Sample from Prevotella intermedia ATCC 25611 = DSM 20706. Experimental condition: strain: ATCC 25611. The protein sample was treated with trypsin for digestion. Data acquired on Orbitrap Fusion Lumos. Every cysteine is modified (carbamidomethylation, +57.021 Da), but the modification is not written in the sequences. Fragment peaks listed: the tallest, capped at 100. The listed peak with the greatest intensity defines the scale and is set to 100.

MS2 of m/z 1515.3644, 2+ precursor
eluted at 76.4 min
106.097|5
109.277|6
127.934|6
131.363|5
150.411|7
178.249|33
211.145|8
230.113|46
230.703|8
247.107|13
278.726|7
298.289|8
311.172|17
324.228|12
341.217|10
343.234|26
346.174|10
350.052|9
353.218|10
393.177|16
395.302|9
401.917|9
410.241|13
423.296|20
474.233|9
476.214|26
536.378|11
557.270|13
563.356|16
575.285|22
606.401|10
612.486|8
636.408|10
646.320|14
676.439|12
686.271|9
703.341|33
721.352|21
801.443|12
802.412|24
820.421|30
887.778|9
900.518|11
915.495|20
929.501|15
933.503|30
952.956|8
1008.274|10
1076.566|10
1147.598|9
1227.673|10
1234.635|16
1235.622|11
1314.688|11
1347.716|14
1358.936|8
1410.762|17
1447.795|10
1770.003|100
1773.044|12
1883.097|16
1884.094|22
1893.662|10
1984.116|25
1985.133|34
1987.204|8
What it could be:
- TQYTVAGVLITLPIIVLSAFQEESLPVK	99%
Monoisotopic mass: 3028.7100 Da | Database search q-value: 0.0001 | Observed mass: 3028.714 Da | Order taken from the database: T1-Q2, T4-G7, I10-L12, P13-V16, E22-L25, P26-K28
Matched peaks:
- 211.145: int(LP)
- 230.113: b2
- 324.228: int(LPI)
- 341.217: int(AGVL)
- 343.234: y3
- 393.177: b3
- 423.296: int(PIIV)
- 476.214: b4-18
- 536.378: int(PIIVL)
- 575.285: b5-18
- 646.320: b6-18
- 703.341: b7-18
- 721.352: b7
- 801.443: y7
- 802.412: b8-18
- 820.421: b8
- 915.495: b9-18
- 929.501: y8
- 933.503: b9
- 1076.566: y9
- 1147.598: y10
- 1234.635: y11
- 1347.716: y12
- 1770.003: y16